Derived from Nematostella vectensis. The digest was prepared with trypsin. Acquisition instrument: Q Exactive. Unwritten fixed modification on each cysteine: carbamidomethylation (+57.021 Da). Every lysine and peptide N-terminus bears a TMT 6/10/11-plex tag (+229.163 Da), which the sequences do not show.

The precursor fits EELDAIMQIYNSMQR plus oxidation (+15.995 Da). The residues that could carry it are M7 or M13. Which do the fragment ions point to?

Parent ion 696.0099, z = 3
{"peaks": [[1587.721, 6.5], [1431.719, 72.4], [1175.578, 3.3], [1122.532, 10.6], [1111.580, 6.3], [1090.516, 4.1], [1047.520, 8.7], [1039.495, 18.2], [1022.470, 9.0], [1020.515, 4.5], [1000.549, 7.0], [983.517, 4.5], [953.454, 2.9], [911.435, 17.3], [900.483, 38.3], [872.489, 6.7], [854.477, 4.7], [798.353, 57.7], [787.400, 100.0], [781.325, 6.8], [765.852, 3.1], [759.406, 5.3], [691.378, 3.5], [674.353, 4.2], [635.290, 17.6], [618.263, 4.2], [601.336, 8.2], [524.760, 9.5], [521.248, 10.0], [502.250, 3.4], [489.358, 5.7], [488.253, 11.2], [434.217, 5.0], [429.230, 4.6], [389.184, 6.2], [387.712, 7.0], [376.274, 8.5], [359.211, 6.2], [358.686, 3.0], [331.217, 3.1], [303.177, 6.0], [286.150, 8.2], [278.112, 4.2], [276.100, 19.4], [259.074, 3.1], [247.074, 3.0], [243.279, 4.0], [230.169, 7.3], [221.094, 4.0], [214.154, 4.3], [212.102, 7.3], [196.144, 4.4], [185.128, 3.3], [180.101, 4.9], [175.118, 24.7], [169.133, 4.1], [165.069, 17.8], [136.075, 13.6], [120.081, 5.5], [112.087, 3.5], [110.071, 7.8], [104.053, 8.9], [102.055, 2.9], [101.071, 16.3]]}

Supporting ion data: y5 at 635.290, y6 at 798.353 and y8 at 1039.495. Fit: M7, not M13. The modification is located at M7, i.e. EELDAIM(+15.99)QIYNSMQR.

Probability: 99%
Labelled peaks:
101.071: Q immonium
102.055: E immonium
104.053: M immonium
112.087: R-NH3 immonium
136.075: Y immonium
175.118: y1
185.128: int. AI
230.169: intact tag
276.100: int. M(+15.99)Q
278.112: int. YN
286.150: y2-NH3
303.177: y2
331.217: a1
359.211: b1
389.184: int. IM(+15.99)Q
434.217: y3
488.253: b2
521.248: y4
601.336: b3
618.263: y5-NH3
635.290: y5
759.406: a5
781.325: y6-NH3
787.400: b5
798.353: y6
872.489: a6
900.483: b6
911.435: y7
983.517: b7-CH4SO
1022.470: y8-NH3
1039.495: y8
1047.520: b7
1111.580: b8-CH4SO
1122.532: y9-CH4SO
1175.578: b8